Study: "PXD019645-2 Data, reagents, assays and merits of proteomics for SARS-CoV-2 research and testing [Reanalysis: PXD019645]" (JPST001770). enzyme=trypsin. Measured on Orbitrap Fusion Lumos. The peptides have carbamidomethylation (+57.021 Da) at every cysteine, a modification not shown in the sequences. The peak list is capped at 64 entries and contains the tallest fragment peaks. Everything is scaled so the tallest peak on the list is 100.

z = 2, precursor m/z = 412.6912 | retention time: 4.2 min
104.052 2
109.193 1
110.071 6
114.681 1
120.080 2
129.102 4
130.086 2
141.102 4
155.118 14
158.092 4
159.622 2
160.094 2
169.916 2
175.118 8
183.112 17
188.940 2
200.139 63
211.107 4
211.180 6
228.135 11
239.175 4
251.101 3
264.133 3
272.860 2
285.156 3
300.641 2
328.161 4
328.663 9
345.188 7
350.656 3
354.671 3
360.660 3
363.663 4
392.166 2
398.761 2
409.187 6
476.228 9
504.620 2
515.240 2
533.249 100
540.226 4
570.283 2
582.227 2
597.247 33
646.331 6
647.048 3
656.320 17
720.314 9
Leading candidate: NLGMSM[Oxidation]R (probable)
Chemical formula: C31H57N11O11S2 | Calculated mass: 823.3680 Da | Backbone bonds with an ion: 4 of 6 | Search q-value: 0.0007 | Neutral mass: 823.368 Da | Order taken from the database: N1-L2, S5-M6
Assignments:
104.052 2 imm M
109.193 1 unknown
110.071 6 unknown
114.681 1 unknown
120.080 2 unknown
129.102 4 unknown
130.086 2 unknown
141.102 4 unknown
155.118 14 unknown
158.092 4 y1-NH3
159.622 2 unknown
160.094 2 unknown
169.916 2 unknown
175.118 8 y1
183.112 17 unknown
188.940 2 unknown
200.139 63 a2
211.107 4 b2-NH3
211.180 6 unknown
228.135 11 b2
239.175 4 unknown
251.101 3 unknown
264.133 3 unknown
272.860 2 unknown
285.156 3 b3
300.641 2 unknown
328.161 4 unknown
328.663 9 unknown
345.188 7 y3-CH4SO
350.656 3 unknown
354.671 3 unknown
360.660 3 unknown
363.663 4 unknown
392.166 2 unknown
398.761 2 unknown
409.187 6 y3
476.228 9 y4-CH4SO
504.620 2 unknown
515.240 2 unknown
533.249 100 y5-CH4SO
540.226 4 y4
570.283 2 unknown
582.227 2 unknown
597.247 33 y5
646.331 6 y6-CH4SO
647.048 3 unknown
656.320 17 unknown
720.314 9 unknown